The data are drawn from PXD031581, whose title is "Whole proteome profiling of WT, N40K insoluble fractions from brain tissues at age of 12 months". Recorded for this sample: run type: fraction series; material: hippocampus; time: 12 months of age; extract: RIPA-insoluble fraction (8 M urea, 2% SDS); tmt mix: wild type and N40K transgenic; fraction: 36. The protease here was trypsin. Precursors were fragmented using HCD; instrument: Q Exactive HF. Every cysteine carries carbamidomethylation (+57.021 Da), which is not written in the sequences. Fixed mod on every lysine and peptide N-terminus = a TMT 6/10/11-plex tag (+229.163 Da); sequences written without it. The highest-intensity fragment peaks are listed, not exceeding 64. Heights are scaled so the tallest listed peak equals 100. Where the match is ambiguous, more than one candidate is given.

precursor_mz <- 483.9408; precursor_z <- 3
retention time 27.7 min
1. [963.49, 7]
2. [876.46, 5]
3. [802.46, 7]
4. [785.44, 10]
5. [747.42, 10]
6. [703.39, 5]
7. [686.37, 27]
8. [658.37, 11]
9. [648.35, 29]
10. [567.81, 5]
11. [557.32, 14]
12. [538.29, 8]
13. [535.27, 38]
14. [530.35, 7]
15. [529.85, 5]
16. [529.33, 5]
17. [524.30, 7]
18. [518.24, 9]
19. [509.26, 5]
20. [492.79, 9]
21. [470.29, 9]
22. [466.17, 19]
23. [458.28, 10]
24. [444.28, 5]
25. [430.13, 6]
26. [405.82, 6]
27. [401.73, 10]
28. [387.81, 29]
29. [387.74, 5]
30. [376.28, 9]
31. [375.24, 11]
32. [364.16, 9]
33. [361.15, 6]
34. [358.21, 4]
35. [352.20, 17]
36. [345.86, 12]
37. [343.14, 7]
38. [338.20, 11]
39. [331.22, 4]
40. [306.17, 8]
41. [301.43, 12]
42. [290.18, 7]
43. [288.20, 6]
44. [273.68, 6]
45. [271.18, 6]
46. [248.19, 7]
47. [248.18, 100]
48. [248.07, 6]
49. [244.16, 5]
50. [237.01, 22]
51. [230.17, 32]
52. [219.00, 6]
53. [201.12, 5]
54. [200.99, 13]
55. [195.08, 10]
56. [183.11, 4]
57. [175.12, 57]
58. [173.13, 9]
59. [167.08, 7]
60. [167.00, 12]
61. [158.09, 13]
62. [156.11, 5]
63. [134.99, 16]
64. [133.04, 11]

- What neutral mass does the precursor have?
  That works out to 1448.801 Da: (m/z − 1.00728) × 3.

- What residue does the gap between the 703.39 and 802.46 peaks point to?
  Gap of 99.07 observed, consistent with residue mass 99.07 for valine (V).

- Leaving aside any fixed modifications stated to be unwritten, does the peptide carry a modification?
  No modifications to list.

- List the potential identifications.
  TRSEVICSIR, very strong, 99%

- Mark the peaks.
  175.12 (y1), 288.20 (y2), 375.24 (y3), 535.27 (y4), 648.35 (y5), 747.42 (y6), 876.46 (y7), 963.49 (y8), 331.22 (b1), 244.16 (b2^2), 703.39 (b4), 352.20 (b4^2), 802.46 (b5), 401.73 (b5^2), 458.28 (b6^2), 538.29 (b7^2), 158.09 (y1-NH3), 271.18 (y2-NH3), 358.21 (y3-NH3), 518.24 (y4-NH3), 470.29 (b2-NH3), 557.32 (b3-NH3), 686.37 (b4-NH3), 785.44 (b5-NH3), 173.13 (int(SI-CO)), 183.11 (int(SI-H2O)), 201.12 (int(SI)), 248.07 (int(CS)), 343.14 (int(ICS-H2O)), 361.15 (int(ICS)), 133.04 (imm C(cam)), 230.17 (whole tag)

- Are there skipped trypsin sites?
  Count: 1. Location: after R2.